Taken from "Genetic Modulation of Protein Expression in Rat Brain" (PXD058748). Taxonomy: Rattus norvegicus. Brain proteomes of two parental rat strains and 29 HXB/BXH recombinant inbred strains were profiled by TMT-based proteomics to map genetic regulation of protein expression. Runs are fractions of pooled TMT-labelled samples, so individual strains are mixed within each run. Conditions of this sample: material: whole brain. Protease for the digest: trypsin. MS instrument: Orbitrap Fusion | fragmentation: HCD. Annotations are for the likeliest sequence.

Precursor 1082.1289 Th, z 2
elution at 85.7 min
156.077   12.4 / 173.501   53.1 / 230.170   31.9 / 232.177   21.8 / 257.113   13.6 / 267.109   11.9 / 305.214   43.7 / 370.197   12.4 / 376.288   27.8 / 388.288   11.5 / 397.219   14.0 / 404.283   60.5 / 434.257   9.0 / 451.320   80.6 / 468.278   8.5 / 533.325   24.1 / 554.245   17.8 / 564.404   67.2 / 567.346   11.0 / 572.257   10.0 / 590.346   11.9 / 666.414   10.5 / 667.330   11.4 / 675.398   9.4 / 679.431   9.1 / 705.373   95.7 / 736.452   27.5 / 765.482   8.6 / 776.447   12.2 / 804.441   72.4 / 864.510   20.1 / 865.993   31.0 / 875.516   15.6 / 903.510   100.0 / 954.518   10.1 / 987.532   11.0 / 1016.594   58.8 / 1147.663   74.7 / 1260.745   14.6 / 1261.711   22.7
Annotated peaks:
305.214 cleaved tag
376.288 a1
404.283 b1
451.320 y1
533.325 b2
564.404 y2
590.346 b3
679.431 y3
705.373 b4
736.452 y4
776.447 a5
804.441 b5
864.510 y5
875.516 a6
903.510 b6
1016.594 b7
1147.663 y8
1260.745 y9
Peptide call: (+304.21)-VEGDVVLPSVQGDLK(+304.21), probability 99%
Formula: C84[13C]14H165N19[15N]4O30; Monoisotopic mass: 2162.2444 Da; Precursor error: -0.5 ppm; Share of listed intensity explained: 70%; Bond coverage: 12 of 14; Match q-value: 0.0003; Observed mass: 2162.243 Da; Stretches of unproven order: P8-V10